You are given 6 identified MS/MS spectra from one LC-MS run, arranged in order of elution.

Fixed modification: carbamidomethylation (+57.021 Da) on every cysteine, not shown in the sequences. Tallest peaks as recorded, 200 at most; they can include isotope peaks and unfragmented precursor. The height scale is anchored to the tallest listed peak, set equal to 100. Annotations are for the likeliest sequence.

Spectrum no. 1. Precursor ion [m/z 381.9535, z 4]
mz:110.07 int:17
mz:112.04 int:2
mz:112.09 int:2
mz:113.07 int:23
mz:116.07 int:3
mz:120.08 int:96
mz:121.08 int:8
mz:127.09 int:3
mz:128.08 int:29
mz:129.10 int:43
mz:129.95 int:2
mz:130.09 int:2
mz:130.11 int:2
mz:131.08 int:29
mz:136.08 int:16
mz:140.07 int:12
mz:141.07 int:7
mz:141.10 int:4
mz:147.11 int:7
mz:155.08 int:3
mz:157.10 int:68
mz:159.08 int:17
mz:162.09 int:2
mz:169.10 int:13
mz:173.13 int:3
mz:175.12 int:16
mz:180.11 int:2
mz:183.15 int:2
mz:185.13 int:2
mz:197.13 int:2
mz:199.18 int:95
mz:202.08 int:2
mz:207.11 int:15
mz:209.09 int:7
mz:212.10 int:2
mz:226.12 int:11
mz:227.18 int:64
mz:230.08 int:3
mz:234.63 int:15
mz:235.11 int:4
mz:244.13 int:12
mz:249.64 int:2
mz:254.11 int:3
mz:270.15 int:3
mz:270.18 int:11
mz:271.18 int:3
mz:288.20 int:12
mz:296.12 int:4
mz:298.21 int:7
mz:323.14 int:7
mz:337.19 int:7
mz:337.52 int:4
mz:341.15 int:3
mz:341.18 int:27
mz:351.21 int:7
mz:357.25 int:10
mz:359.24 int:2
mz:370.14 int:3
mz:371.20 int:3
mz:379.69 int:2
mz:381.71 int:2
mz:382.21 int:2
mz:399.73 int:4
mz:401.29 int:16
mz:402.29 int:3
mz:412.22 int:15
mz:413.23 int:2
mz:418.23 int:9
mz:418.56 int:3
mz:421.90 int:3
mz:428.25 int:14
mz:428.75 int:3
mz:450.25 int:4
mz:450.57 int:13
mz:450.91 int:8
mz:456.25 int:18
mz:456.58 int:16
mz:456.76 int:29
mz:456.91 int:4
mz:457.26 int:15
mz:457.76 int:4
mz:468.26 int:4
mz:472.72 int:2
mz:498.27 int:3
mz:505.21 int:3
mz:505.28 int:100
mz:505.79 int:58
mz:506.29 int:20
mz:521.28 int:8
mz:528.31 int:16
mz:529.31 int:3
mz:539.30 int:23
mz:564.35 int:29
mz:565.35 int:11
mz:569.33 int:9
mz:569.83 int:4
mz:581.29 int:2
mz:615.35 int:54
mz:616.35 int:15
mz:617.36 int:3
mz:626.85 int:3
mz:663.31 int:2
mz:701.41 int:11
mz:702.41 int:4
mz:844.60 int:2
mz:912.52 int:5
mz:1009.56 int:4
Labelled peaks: 175.12 y1, 288.20 y2, 401.29 y3, 564.35 y4, 701.41 y5, 351.21 y5 2+, 399.73 y6 2+, 428.25 y7 2+, 456.76 y8 2+, 1009.56 y9, 505.28 y9 2+, 337.19 y9 3+, 569.33 y10 2+, 626.85 y11 2+, 418.23 y11 3+, 456.25 y12 3+, 159.08 b2, 271.18 y2-NH3, 141.07 b2-H2O, 370.14 b4-H2O, 131.08 a2, 212.10 int PGG, 341.18 int DKP, 110.07 H immonium, 112.09 R-NH3 immonium, 136.08 Y immonium, 337.52 y9 3+ 13C, 402.29 y3 13C, 418.56 y11 3+ 13C, 428.75 y7 2+ 13C, 456.58 y12 3+ 13C, 457.26 y8 2+ 13C, 457.76 y8 2+ 13C2, 505.79 y9 2+ 13C, 506.29 y9 2+ 13C2, 565.35 y4 13C, 569.83 y10 2+ 13C, 702.41 y5 13C
Suggested sequence: GTNDKPGGPHYILR [near certain]

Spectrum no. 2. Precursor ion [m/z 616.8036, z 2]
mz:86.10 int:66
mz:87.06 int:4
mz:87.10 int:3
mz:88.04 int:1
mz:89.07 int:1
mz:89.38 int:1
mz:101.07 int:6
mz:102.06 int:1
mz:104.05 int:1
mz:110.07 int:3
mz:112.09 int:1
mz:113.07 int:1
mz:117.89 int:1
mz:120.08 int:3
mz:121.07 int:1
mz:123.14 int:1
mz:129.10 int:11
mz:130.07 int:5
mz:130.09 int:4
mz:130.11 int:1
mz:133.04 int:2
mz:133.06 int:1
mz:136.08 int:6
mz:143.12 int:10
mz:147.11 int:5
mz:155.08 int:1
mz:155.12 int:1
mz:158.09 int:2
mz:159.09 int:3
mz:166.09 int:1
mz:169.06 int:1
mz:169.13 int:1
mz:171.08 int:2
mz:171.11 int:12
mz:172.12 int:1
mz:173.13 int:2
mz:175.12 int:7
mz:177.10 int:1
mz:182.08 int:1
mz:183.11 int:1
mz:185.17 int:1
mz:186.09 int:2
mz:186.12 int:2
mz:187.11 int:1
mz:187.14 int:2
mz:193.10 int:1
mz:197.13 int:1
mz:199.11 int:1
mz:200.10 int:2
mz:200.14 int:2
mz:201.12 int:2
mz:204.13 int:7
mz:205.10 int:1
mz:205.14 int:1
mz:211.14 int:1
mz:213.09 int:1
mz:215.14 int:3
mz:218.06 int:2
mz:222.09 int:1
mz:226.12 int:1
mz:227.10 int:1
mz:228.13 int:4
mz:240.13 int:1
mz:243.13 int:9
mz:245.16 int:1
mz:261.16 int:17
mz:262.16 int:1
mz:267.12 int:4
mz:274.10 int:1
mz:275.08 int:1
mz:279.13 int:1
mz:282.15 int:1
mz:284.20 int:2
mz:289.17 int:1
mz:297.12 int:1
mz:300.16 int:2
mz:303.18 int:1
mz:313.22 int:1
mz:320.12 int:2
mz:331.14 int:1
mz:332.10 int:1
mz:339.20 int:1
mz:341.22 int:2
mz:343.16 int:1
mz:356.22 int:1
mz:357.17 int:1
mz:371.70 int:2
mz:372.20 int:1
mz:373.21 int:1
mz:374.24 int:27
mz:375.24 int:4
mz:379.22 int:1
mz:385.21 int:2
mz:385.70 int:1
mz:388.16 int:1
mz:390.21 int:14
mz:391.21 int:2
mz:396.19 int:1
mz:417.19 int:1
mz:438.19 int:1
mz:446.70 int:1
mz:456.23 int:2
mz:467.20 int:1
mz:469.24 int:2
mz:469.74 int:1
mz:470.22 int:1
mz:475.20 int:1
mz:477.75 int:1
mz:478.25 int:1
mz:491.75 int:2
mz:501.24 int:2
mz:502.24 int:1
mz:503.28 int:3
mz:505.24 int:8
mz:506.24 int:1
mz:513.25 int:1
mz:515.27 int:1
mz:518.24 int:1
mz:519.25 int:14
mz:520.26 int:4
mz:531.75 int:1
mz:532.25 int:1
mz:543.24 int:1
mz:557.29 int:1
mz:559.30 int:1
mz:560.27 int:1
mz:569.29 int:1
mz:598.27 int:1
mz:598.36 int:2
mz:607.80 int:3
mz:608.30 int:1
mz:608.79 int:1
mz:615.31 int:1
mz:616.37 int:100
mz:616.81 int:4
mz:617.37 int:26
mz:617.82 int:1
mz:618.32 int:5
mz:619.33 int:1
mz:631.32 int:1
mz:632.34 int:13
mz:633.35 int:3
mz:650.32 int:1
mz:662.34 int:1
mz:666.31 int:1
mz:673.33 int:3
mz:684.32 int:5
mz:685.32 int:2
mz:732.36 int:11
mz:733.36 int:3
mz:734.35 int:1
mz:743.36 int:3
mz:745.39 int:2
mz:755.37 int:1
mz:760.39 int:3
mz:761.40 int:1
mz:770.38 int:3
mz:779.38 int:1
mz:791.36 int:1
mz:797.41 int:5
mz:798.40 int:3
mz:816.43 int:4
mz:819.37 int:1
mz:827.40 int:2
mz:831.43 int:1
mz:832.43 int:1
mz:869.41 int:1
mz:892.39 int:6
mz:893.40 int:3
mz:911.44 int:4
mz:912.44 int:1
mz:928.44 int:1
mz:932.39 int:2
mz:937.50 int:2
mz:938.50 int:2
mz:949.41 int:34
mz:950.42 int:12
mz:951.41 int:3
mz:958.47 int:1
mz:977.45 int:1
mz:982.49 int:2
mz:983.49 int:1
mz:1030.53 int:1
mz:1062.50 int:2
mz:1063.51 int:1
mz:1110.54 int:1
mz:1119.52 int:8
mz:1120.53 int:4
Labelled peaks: 175.12 y1, 303.18 y2, 390.21 y3, 505.24 y4, 732.36 y6, 892.39 y7, 446.70 y7 2+, 949.41 y8, 475.20 y8 2+, 1062.50 y9, 531.75 y9 2+, 1119.52 y10, 560.27 y10 2+, 171.11 b2, 284.20 b3, 341.22 b4, 501.24 b5, 158.09 y1-NH3, 372.20 y3-H2O, 438.19 y7-NH3 2+, 932.39 y8-NH3, 598.27 b6-NH3, 143.12 a2, 313.22 a4, 607.80 parent-H2O 2+, 616.81 parent 2+, 200.14 int NL-CO, 218.06 int GC, 228.13 int NL, 275.08 int CN, 331.14 int IGC, 332.10 int GCN, 388.16 int CNL, 86.10 L/I immonium, 87.06 N immonium, 88.04 D immonium, 101.07 Q immonium, 112.09 R-NH3 immonium, 133.04 C(cam) immonium, 87.10 L/I immonium 13C, 172.12 b2 13C, 391.21 y3 13C, 502.24 b5 13C, 506.24 y4 13C, 532.25 y9 2+ 13C, 608.30 parent-H2O 2+ 13C, 733.36 y6 13C, 893.40 y7 13C, 950.42 y8 13C, 951.41 y8 13C2, 1063.51 y9 13C
Suggested sequence: IGIGCNLDSQR [near certain]

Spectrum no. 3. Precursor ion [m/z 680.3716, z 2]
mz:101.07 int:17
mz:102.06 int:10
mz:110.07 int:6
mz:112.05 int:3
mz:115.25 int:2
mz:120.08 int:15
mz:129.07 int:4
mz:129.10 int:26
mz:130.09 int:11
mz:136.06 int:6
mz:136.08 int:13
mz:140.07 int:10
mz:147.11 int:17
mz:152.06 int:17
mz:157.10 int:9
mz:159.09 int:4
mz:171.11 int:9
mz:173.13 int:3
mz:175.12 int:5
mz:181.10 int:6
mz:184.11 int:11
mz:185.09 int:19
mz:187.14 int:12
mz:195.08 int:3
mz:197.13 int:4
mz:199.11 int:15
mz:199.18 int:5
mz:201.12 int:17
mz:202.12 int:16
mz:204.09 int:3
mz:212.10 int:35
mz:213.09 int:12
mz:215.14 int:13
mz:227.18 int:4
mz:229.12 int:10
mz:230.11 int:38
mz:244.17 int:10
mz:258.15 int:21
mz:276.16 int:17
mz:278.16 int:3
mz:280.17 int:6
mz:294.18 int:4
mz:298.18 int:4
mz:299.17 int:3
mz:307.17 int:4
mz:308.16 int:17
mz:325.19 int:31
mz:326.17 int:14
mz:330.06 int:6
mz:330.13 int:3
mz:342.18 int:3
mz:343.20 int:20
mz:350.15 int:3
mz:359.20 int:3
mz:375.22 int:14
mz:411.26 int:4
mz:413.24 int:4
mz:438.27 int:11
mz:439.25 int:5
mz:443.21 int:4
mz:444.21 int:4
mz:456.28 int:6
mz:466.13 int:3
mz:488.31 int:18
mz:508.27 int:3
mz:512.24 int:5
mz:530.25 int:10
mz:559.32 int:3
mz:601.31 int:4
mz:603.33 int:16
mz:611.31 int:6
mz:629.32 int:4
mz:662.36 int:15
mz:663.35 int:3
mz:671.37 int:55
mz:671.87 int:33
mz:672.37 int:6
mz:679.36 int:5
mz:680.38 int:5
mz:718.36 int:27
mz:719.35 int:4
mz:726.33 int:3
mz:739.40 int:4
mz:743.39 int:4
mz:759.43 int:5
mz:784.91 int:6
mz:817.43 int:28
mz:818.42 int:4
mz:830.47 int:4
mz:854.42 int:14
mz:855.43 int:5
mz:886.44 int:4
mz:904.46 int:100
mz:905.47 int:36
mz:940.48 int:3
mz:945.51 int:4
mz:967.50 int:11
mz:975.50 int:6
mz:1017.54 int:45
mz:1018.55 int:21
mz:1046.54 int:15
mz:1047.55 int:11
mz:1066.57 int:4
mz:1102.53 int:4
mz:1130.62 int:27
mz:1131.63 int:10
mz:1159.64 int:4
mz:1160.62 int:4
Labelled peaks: 147.11 y1, 276.16 y2, 375.22 y3, 488.31 y4, 603.33 y5, 718.36 y6, 817.43 y7, 904.46 y8, 1017.54 y9, 1130.62 y10, 230.11 b2, 343.20 b3, 456.28 b4, 129.10 y1-H2O, 130.09 y1-NH3, 258.15 y2-H2O, 212.10 b2-H2O, 213.09 b2-NH3, 325.19 b3-H2O, 326.17 b3-NH3, 438.27 b4-H2O, 439.25 b4-NH3, 739.40 b7-H2O, 854.42 b8-H2O, 967.50 b9-H2O, 101.07 a1, 202.12 a2, 671.37 parent-H2O 2+, 173.13 int LS-CO, 187.14 int TL-CO, 197.13 int TL-H2O, 199.18 int LL-CO, 201.12 int LS, 215.14 int TL, 227.18 int LL, 229.12 int DL, 330.13 int VDD, 443.21 int VDDL, 102.06 E immonium, 671.87 parent-H2O 2+ 13C, 672.37 parent-H2O 2+ 13C2, 855.43 b8-H2O 13C, 905.47 y8 13C, 1018.55 y9 13C, 1131.63 y10 13C
Suggested sequence: QTLLSVDDLVEK [near certain]

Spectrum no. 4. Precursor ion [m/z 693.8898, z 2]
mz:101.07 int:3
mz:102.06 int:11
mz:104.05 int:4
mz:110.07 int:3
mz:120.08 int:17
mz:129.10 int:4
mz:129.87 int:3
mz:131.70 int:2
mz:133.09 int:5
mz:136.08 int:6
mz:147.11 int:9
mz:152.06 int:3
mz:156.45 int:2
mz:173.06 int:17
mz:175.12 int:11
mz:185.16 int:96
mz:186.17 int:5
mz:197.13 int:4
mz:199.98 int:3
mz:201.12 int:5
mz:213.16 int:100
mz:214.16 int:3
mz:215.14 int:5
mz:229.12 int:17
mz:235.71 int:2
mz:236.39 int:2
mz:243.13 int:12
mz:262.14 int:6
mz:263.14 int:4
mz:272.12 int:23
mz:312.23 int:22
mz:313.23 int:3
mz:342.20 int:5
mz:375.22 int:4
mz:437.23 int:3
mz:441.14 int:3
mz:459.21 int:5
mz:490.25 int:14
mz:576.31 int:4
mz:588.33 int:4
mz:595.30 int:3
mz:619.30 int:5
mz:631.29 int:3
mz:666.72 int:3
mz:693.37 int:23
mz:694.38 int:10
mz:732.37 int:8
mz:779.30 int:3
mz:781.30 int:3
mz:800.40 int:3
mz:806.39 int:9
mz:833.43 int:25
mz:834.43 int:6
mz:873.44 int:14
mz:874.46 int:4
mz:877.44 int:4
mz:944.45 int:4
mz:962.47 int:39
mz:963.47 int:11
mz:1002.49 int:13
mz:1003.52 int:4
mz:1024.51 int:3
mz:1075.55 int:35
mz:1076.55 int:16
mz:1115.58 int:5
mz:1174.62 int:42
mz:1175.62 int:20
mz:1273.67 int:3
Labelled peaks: 147.11 y1, 262.14 y2, 375.22 y3, 490.25 y4, 619.30 y5, 732.37 y6, 833.43 y7, 962.47 y8, 1075.55 y9, 1174.62 y10, 213.16 b2, 312.23 b3, 129.10 y1-H2O, 944.45 y8-H2O, 185.16 a2, 197.13 int TL-H2O, 201.12 int DI-CO, 215.14 int TL, 229.12 int DI, 243.13 int LE, 342.20 int VLE, 459.21 int TLED, 102.06 E immonium, 186.17 a2 13C, 214.16 b2 13C, 313.23 b3 13C, 834.43 y7 13C, 1076.55 y9 13C, 1175.62 y10 13C
Suggested sequence: IVVLETLEDIDK [near certain]

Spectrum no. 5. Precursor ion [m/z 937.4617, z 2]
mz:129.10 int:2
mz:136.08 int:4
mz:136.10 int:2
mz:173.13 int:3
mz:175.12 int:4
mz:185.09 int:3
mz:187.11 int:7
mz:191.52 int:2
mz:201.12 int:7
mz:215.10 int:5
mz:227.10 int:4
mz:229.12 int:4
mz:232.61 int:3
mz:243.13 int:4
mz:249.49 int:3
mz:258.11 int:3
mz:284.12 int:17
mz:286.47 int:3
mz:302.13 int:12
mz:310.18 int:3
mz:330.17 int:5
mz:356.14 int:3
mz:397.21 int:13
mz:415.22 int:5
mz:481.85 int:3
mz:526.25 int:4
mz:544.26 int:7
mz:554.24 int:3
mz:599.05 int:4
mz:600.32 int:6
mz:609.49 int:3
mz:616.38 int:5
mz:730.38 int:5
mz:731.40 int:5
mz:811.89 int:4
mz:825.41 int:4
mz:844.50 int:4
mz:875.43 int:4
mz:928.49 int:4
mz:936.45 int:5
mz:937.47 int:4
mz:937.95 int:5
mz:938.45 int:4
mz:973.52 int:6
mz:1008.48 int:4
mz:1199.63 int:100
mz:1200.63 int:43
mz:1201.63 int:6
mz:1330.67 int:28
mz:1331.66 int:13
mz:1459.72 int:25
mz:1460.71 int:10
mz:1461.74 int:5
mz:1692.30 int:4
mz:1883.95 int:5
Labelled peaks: 175.12 y1, 616.38 y5, 731.40 y6, 844.50 y7, 973.52 y8, 1199.63 y10, 600.32 y10 2+, 1330.67 y11, 1459.72 y12, 215.10 b2, 302.13 b3, 415.22 b4, 544.26 b5, 284.12 b3-H2O, 397.21 b4-H2O, 526.25 b5-H2O, 187.11 a2, 937.47 parent 2+, 173.13 int SI-CO, 201.12 int SI, 227.10 int PE, 229.12 int LD, 243.13 int IE, 330.17 int SIE, 356.14 int PEE, 1200.63 y10 13C, 1201.63 y10 13C2, 1331.66 y11 13C
Suggested sequence: DVSIEMPEELDISQLR [near certain]

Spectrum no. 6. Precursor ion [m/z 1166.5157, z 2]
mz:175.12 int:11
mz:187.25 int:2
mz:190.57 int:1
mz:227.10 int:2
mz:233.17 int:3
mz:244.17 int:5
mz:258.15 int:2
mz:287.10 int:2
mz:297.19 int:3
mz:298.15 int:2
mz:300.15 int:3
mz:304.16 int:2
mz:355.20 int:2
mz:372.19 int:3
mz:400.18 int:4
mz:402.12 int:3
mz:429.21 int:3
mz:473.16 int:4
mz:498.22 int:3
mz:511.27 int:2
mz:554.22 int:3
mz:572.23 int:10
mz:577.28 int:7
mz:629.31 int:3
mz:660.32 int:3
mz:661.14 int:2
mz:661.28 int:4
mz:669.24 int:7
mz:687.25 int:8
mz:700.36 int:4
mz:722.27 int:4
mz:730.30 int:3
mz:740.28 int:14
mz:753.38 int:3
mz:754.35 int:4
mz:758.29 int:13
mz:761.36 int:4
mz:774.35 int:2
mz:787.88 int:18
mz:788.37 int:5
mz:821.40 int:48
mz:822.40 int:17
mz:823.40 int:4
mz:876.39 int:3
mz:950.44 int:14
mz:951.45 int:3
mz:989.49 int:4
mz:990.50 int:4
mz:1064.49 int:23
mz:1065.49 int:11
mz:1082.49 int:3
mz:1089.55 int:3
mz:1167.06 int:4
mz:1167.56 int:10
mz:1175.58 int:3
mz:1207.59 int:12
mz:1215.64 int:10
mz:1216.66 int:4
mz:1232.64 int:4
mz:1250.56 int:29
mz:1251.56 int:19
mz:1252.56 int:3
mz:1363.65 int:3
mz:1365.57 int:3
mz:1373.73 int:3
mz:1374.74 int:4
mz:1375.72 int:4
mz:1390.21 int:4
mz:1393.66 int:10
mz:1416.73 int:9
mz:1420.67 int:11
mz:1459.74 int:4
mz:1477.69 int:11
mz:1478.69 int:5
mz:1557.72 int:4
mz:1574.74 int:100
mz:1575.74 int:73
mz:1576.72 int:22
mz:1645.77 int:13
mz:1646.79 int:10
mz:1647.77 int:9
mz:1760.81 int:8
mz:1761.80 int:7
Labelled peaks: 175.12 y1, 304.16 y2, 577.28 y4, 821.40 y6, 950.44 y7, 1064.49 y8, 1250.56 y9, 1363.65 y10, 1420.67 y11, 1477.69 y12, 1574.74 y13, 787.88 y13 2+, 1645.77 y14, 1760.81 y15, 400.18 b5, 572.23 b7, 687.25 b8, 758.29 b9, 1082.49 b13, 1557.72 y13-NH3, 554.22 b7-H2O, 669.24 b8-H2O, 740.28 b9-H2O, 1365.57 b15-NH3, 258.15 a3, 372.19 a5, 730.30 a9, 227.10 int EP, 287.10 int GGGD, 788.37 y13 2+ 13C, 822.40 y6 13C, 823.40 y6 13C2, 951.45 y7 13C, 1065.49 y8 13C, 1251.56 y9 13C, 1252.56 y9 13C2, 1478.69 y12 13C, 1575.74 y13 13C, 1646.79 y14 13C, 1761.80 y15 13C
Suggested sequence: N[+0.9840]GLGGGDDAPGGLWNEPFCLER [near certain]

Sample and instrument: This one is from Homo sapiens. The sample: run type: fraction series; strain: Hep3B; material: cells; health: hepatocellular carcinoma; method: Q Exactive, data-dependent LC-MS/MS; fraction: fraction 3. The data were collected using HCD fragmentation.